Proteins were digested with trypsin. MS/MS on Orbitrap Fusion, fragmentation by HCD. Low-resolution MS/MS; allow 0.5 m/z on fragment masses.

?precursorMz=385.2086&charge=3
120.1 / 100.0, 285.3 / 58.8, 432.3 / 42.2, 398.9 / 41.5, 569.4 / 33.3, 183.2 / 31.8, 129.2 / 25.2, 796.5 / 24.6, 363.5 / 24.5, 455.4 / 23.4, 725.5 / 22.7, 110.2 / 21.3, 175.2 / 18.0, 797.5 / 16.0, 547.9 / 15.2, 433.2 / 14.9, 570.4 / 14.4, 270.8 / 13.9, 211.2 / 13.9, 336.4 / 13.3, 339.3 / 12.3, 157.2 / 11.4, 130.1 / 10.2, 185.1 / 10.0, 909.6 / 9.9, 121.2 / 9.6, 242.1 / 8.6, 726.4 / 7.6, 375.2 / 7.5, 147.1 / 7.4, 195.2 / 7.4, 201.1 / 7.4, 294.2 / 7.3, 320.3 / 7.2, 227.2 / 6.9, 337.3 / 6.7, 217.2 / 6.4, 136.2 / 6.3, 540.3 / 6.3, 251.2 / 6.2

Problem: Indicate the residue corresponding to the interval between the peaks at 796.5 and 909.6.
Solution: The peaks are 113.1 apart, matching leucine or isoleucine (L/I) with residue mass 113.1.

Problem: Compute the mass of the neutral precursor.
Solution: That works out to 1152.604 Da: (m/z − 1.00728) × 3.

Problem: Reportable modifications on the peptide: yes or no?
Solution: No modification to report.

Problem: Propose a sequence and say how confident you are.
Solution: FPLAGVHGAER
Match probability: 99%

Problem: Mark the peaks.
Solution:
110.2 → Imm-H
120.1 → Imm-F
157.2 → y1-H2O
175.2 → y1
217.2 → a2
227.2 → b2-H2O
285.3 → y5^2+
336.4 → y10^3+
363.5 → y7^2+
375.2 → y3
398.9 → y8^2+
432.3 → y4
433.2 → y4 iso1
455.4 → y9^2+
569.4 → y5
570.4 → y5 iso1
725.5 → y7
726.4 → y7 iso1
796.5 → y8
797.5 → y8 iso1
909.6 → y9

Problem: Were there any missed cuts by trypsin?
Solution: None present.